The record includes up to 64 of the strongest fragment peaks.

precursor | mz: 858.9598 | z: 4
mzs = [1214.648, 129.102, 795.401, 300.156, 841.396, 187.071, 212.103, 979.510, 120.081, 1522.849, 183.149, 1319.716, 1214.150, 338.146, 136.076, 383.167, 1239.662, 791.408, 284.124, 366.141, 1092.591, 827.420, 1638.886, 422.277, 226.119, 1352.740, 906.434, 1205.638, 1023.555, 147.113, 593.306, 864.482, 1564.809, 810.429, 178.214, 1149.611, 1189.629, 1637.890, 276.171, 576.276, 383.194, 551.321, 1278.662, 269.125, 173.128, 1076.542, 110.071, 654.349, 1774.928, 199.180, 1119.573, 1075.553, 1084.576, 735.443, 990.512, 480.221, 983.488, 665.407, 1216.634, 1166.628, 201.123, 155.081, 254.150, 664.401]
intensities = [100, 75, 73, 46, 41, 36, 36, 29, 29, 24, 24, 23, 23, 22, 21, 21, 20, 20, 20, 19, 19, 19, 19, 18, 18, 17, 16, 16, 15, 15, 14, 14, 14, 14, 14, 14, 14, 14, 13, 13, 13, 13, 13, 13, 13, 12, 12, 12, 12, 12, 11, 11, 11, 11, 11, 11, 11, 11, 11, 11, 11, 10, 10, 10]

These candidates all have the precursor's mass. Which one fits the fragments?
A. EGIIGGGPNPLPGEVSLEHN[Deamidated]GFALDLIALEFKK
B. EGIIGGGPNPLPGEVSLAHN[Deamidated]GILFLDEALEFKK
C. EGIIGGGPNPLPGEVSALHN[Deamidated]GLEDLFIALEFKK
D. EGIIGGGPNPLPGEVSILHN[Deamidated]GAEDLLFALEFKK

EGIIGGGPNPLPGEVSLAHN[Deamidated]GILFLDEALEFKK, option B. Number of matched b and y ions: 12 for A, 19 for B, 16 for C and 13 for D.

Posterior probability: 99%
Peak labels: imm(H) = 110.071 | imm(F) = 120.081 | y1-H2O+ = 129.102 | y1+ = 147.113 | int GP = 155.081 | int SL-CO = 173.128 | b2+ = 187.071 | int SL = 201.123 | int PN = 212.103 | int GPN = 269.125 | int FK = 276.171 | int PGE = 284.124 | b3+ = 300.156 | int PGEV = 383.194 | y3+ = 422.277 | y4+ = 551.321 | y5+ = 664.401 | y6+ = 735.443 | b9+ = 795.401 | y14-H2O++ = 810.429 | y7+ = 864.482 | y8+ = 979.510 | y18++ = 1023.555 | y9-NH3+ = 1075.553 | y9-NH3+ 13C = 1076.542 | b12-H2O+ = 1084.576 | y9+ = 1092.591 | y22-H2O++ = 1205.638 | y22++ = 1214.648 | y10+ = 1239.662 | y24++ = 1319.716 | y11+ = 1352.740 | y13+ = 1522.849 | y14+ = 1637.890 | y14+ 13C = 1638.886 | y15+ = 1774.928